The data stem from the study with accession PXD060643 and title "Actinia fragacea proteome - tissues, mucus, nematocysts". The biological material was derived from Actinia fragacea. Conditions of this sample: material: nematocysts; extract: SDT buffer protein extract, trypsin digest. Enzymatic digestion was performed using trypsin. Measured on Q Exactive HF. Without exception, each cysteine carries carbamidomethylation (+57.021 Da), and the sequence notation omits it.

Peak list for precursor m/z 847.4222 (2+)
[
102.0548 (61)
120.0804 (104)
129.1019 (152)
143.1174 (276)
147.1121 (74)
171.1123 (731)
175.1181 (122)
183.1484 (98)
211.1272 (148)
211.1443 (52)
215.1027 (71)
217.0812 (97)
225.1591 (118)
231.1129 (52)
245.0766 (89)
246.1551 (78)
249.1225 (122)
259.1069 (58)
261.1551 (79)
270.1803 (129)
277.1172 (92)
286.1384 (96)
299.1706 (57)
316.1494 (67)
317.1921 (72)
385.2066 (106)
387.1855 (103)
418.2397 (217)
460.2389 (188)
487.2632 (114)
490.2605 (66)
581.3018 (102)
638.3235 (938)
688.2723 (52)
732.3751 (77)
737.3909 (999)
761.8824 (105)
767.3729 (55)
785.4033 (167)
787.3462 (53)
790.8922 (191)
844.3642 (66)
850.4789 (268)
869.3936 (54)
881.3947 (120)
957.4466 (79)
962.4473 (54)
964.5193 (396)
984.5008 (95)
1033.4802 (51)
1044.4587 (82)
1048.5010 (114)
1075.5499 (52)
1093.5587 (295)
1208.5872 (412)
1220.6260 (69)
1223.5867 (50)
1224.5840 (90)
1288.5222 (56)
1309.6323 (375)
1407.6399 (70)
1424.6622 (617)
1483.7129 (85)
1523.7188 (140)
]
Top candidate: no peptide assigned